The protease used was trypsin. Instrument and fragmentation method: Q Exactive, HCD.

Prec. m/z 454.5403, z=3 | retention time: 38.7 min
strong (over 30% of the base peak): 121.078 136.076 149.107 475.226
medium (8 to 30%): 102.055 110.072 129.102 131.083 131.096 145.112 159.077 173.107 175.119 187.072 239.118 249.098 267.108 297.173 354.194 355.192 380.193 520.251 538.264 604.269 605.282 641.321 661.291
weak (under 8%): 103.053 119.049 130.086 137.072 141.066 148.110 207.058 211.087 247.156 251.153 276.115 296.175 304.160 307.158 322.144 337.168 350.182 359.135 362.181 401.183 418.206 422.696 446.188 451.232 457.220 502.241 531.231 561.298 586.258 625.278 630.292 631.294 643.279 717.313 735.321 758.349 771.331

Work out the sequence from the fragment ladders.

The precursor's neutral mass is 1360.599 Da, given m/z 454.5403 and charge 3+.

Stepping through the y ions from the C-terminus, beginning from water plus a proton (19.018):
y1 175.119: +156.101 = R
y2 304.160: +129.041 = E
y3 418.206: +114.046 = N
y4 475.226: +57.020 = G
y5 604.269: +129.043 = E
y6 661.291: +57.022 = G
Beyond the last y ion, up to the whole peptide (MH+): 700.32 = unidentified residues

The b ladder begins at 1.007 (a proton) and is read from the N-terminus:
b2 267.108: +266.101 = perhaps E + H (order unknown)
b3 380.193: +113.085 = L/I
b4 451.232: +71.039 = A
b5 538.264: +87.032 = S
b7 758.349: +220.085 = perhaps G + Y (order unknown)

Between the cleavages of b 538.264 and y 661.291, by the precursor mass: 163.06 = Y

So far the sequence reads [266.101]LASYGEGNER, with masses in place of the unread parts. Leu and Ile weigh the same, so both are written L.

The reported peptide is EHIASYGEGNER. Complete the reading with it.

EH weighs 266.102, for the gap of 266.101.
The whole peptide comes to 1360.601 Da, against 1360.599 measured.

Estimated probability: 99%
Interpreted peaks: y1 at 175.119, y2 at 304.160, y3 at 418.206, y4 at 475.226, y5 at 604.269, y6 at 661.291, b2 at 267.108, b3 at 380.193, b4 at 451.232, b5 at 538.264, b7 at 758.349, y3-NH3 at 401.183, y4-H2O at 457.220, y5-H2O at 586.258, y6-H2O at 643.279, y6-H2O++ at 322.144, b2-H2O at 249.098, b3-H2O at 362.181, b5-H2O at 520.251, a1 at 102.055, internal-AS-CO at 131.083, internal-AS-H2O at 141.066, internal-AS at 159.077, internal-GE at 187.072, internal-HI at 251.153, imm H at 110.072, imm Y at 136.076